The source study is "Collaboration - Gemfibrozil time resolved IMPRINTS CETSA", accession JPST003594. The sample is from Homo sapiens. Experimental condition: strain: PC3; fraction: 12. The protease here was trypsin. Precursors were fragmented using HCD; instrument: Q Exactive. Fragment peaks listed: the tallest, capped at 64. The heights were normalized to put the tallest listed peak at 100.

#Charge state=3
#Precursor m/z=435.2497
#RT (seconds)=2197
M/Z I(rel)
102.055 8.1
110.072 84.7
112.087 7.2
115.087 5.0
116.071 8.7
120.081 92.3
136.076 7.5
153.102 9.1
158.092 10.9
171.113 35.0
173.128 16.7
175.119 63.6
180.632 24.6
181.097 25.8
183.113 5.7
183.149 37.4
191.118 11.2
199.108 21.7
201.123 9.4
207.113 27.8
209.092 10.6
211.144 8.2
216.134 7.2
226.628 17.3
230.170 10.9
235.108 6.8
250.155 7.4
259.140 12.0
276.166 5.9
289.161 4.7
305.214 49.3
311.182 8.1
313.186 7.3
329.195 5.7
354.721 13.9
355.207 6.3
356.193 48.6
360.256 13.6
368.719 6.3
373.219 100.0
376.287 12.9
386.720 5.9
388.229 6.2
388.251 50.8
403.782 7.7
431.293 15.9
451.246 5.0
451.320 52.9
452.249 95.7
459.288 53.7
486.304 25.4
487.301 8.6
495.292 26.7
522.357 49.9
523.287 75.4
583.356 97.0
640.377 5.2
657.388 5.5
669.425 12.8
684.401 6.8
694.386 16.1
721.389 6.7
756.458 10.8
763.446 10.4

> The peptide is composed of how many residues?
9 amino acid residues.

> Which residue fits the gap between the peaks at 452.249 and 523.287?
The gap amounts to 71.038; the matching residue is alanine (A) at residue mass 71.037.

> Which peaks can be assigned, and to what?
175.119 y1 | 276.166 y2 | 373.219 y3 | 486.304 y4 | 583.356 y5 | 684.401 y6 | 452.249 b1 | 523.287 b2 | 721.389 b4 | 158.092 y1-NH3 | 259.140 y2-NH3 | 355.207 y3-H2O | 356.193 y3-NH3 | 763.446 y7-H2O | 459.288 b2-CH4SO | 657.388 b4-CH4SO | 495.292 a2 | 112.087 R-NH3 immonium | 305.214 whole tag

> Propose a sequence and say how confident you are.
[TMTpro]-M[Oxidation]APTPIPTR [secure]

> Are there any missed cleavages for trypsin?
Zero.